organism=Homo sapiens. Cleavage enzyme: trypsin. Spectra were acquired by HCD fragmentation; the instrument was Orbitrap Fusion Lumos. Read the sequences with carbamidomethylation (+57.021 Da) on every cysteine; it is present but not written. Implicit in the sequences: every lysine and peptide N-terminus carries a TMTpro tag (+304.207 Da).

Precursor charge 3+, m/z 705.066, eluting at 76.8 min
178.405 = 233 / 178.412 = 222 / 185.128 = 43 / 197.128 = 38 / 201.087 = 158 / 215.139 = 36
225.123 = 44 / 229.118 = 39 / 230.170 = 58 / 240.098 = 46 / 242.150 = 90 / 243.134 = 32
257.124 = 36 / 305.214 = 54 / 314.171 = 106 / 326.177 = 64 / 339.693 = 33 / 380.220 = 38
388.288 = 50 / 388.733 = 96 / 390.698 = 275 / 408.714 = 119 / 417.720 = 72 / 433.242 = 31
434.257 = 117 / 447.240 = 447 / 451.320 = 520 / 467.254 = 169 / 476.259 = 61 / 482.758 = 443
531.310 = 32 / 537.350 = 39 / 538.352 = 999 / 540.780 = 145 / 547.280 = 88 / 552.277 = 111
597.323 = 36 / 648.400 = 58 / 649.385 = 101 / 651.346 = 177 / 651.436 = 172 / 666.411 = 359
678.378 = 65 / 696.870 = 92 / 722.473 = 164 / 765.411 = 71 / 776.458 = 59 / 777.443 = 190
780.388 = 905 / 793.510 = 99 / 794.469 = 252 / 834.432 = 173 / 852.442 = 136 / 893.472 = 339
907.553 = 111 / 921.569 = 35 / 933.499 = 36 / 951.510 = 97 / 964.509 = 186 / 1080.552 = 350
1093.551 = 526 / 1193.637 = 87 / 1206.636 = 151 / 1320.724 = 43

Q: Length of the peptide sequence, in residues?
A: Its length is 13 residues.

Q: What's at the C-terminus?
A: Lysine (K).

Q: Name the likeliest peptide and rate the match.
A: SCVEIAELLQQSK
Probability: 0.99

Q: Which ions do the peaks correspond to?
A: 451.320 y1, 538.352 y2, 666.411 y3, 794.469 y4, 907.553 y5, 552.277 b2, 651.346 b3, 780.388 b4, 893.472 b5, 964.509 b6, 1093.551 b7, 1206.636 b8, 648.400 y3-18, 649.385 y3-17, 776.458 y4-18, 777.443 y4-17, 388.733 y4-18^2, 185.128 internal IA, 201.087 internal AE, 215.139 internal EI-28, 225.123 internal EI-18, 229.118 internal VE, 242.150 internal LQ, 243.134 internal EI, 257.124 internal QQ, 314.171 internal EIA, 305.214 intact tag

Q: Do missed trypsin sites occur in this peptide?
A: None.